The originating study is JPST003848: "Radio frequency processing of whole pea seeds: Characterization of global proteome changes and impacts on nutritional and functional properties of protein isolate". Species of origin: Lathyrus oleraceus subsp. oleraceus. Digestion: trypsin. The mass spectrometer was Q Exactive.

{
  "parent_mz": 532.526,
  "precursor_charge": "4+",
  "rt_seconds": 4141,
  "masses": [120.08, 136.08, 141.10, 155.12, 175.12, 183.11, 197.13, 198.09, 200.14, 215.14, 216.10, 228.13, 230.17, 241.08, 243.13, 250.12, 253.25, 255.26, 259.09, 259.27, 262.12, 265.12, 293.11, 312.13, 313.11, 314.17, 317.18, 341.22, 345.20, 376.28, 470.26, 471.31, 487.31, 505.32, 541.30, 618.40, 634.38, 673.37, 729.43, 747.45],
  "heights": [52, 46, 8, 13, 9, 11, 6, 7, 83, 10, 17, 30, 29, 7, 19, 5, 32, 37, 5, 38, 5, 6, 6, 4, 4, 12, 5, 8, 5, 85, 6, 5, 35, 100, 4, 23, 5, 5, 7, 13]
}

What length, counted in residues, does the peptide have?
It has 16 residues.

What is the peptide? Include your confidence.
NILEAAFNTNYEEIEK(+229.16)
Certainty: confident

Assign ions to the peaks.
505.32 y(2); 376.28 y(1); 200.14 a(2); 120.08 imm. F; 136.08 imm. Y; 487.31 y(2)-18; 228.13 b(2); 230.17 cleaved tag; 618.40 y(3); 243.13 int LE; 216.10 int NT; 747.45 y(4); 314.17 int LEA; 215.14 int LE-28; 341.22 b(3); 729.43 y(4)-18; 241.08 int EE-18; 198.09 int NT-18; 293.11 int YE; 470.26 b(4); 265.12 int YE-28; 262.12 int FN; 259.09 int EE; 541.30 b(5)

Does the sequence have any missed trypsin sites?
No, none.